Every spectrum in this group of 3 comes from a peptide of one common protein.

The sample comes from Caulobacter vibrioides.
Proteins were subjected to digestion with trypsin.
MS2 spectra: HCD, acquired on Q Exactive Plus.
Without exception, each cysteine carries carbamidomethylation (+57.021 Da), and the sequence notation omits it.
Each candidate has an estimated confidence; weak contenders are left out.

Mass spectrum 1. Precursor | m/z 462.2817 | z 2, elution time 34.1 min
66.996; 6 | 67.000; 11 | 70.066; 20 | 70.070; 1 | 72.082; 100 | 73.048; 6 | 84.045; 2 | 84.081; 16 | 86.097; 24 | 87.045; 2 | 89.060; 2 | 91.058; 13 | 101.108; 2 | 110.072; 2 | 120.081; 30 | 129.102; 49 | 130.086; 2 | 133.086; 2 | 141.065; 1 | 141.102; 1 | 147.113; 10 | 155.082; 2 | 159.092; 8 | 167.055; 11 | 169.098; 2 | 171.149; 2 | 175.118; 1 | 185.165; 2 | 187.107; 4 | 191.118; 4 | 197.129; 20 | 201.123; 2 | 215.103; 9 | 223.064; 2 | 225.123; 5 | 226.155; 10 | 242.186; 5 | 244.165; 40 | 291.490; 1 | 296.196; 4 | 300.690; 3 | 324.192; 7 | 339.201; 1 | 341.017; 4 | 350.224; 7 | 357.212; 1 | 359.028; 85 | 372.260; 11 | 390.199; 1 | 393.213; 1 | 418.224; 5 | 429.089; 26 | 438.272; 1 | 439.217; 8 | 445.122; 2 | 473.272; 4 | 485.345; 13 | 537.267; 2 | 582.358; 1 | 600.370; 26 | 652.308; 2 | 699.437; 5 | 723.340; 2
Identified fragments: immonium V 72.082 | y1-H2O 129.102 | y2 244.165 | y5 600.370 | immonium L/I 86.097 | a2 197.129 | immonium P 70.066 | immonium K-NH3 84.081 | y4 485.345 | y3 372.260 | y1 147.113 | y2-H2O 226.155 | internal-VD 215.103 | b4 439.217 | b3 324.192 | y6^2 350.224 | b2 225.123 | y6 699.437 | internal-LK 242.186 | a3 296.196 | internal-VD-CO 187.107 | y5^2 300.690 | immonium K 101.108 | y1-NH3 130.086 | a1 84.045 | y5-H2O 582.358 | internal-DLK 357.212
Best hit: (pyro)-QLVDLKPK
Estimated probability: 99%
Runners-up: none found

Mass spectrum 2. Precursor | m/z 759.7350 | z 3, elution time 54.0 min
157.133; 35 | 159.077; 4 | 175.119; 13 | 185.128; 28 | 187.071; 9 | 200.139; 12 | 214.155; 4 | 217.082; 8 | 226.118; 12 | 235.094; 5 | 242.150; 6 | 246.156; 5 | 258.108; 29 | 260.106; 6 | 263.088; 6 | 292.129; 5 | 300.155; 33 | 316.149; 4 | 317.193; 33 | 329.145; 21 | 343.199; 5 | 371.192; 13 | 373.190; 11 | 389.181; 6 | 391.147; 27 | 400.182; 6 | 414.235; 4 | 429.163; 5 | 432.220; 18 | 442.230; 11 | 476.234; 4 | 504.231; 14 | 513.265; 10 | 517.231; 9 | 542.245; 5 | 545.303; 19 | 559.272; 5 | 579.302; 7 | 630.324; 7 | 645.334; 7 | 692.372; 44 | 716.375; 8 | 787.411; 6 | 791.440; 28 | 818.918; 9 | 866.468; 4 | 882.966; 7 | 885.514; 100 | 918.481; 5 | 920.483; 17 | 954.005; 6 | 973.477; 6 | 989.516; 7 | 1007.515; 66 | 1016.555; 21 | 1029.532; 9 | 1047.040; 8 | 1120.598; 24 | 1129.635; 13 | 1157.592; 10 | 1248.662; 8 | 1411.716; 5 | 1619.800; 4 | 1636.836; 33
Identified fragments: y9 1007.515 | y6 692.372 | a2 157.133 | y3 317.193 | y14 1636.836 | b3 300.155 | internal-ADA 258.108 | y7 791.440 | b2 185.128 | y10 1120.598 | internal-ADAA 329.145 | y5 545.303 | y4 432.220 | y8 920.483 | b4 371.192 | y1 175.119 | internal-AK 200.139 | internal-PQ 226.118 | b5 442.230 | b11 1157.592 | b6 513.265 | y14^2 818.918 | internal-AD 187.071 | b10 1029.532 | y11 1248.662 | y19^2 1047.040 | internal-SE 217.082 | y15^2 882.966 | b11^2 579.302 | y18^2 989.516 | internal-PQYQI 630.324 | internal-PQY 389.181 | internal-QI 242.150 | y17^2 954.005 | internal-QY 292.129 | y12 1411.716 | a4 343.199 | y16^2 918.481 | y2 246.156 | a5 414.235 | b9 866.468 | y14-NH3 1619.800 | internal-SEV 316.149 | internal-AD-CO 159.077 | internal-QI-CO 214.155
Best hit: LADAAAKPQYQISEVFLDAAR
Estimated probability: 99%
Runners-up: none found

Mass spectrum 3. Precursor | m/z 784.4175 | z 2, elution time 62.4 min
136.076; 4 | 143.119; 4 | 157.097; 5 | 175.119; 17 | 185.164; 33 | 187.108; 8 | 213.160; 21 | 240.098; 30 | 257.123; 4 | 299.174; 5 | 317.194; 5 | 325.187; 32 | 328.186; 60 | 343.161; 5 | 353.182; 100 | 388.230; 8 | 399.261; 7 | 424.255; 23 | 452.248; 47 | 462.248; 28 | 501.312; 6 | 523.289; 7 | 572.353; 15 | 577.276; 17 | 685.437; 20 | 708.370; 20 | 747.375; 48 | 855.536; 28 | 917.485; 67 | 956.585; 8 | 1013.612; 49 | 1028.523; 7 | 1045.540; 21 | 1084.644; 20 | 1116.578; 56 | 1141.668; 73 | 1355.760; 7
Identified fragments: b3 353.182 | y8 917.485 | y10 1116.578 | y6 747.375 | b4 452.248 | a3 325.187 | b2 240.098 | y3 462.248 | a4 424.255 | y9 1045.540 | b7 708.370 | y1 175.119 | y4 577.276 | y9-NH3 1028.523 | b5 523.289 | internal-VAQ 299.174 | internal-AQG 257.123
Best hit: (pyro)-QQLVAQGIGLDTWR
Estimated probability: 99%
Runners-up: none found
Probably mixed in: VLDVGAGTGLLAIAAAR/2 at m/z 784.46, with b2 213.160 | y3 317.194 | b3 328.186 | y4 388.230 | y5 501.312 | y6 572.353 | y7 685.437 | y9 855.536 | y10 956.585 | y11 1013.612 | y12 1084.644 | y13 1141.668 | y15 1355.760

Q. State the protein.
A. Parvulin-like PPIase (CCNA_01759, A0A0H3C8Y4).

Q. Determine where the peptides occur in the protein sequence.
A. QQLVAQGIGLDTWR (150-163), LADAAAKPQYQISEVFLDAAR (198-218), QLVDLKPK (336-343).

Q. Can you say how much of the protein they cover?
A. 43 out of 449 residues (10%).